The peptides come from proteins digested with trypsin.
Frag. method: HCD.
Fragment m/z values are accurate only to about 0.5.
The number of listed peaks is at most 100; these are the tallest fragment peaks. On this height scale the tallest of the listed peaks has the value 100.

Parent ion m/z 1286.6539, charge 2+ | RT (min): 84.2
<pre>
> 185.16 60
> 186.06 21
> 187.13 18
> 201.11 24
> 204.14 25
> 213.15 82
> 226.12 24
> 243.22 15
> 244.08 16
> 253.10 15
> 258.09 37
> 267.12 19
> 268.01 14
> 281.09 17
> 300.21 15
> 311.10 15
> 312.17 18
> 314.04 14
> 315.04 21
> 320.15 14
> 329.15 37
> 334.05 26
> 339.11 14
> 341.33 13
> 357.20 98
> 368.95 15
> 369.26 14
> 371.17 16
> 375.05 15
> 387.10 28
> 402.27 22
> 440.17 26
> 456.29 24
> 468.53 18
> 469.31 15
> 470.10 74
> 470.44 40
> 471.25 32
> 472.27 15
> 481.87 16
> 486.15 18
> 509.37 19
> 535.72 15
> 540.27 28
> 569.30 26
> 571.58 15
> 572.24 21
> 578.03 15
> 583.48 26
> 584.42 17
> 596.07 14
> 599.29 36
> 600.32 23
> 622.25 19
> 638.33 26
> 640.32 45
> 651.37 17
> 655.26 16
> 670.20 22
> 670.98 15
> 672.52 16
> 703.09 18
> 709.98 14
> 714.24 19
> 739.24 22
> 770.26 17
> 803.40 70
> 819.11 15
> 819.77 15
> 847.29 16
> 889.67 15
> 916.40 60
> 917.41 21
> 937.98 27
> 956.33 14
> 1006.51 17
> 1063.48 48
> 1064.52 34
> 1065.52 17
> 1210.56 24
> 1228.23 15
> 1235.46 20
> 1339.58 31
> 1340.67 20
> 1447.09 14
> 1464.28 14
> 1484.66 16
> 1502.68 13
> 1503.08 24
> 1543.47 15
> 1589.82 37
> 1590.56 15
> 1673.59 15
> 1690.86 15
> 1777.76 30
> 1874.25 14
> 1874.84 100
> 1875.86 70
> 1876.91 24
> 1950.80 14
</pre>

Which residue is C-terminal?
Residue: lysine (K).

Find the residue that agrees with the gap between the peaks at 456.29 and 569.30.
The two peaks differ by 113.01; this matches leucine or isoleucine (L/I), residue mass 113.08.

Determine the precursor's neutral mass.
2571.293 Da, obtained as 2 × (m/z − 1.00728).

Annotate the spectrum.
204.14 y2; 470.10 y4; 640.32 y6; 803.40 y7; 916.40 y8; 1063.48 y9; 1210.56 y10; 1339.58 y11; 1502.68 y12; 1589.82 y13; 1690.86 y14; 1777.76 y15; 889.67 y15++; 1874.84 y16; 937.98 y16++; 213.15 b2; 312.17 b3; 456.29 b5; 569.30 b6; 622.25 y6-H2O; 1484.66 y12-H2O; 185.16 a2; 371.17 a4; 917.41 y8 isotope; 1064.52 y9 isotope; 1340.67 y11 isotope; 1875.86 y16 isotope

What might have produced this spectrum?
VLVSGLEPSTSYEFFLYGLHEGK
Reliability: 99%

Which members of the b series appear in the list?
b2, b3, b5 and b6.

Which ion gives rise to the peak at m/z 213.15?
Peak at m/z 213.15, assigned b2: the first 2 residues (VL), charge 1+.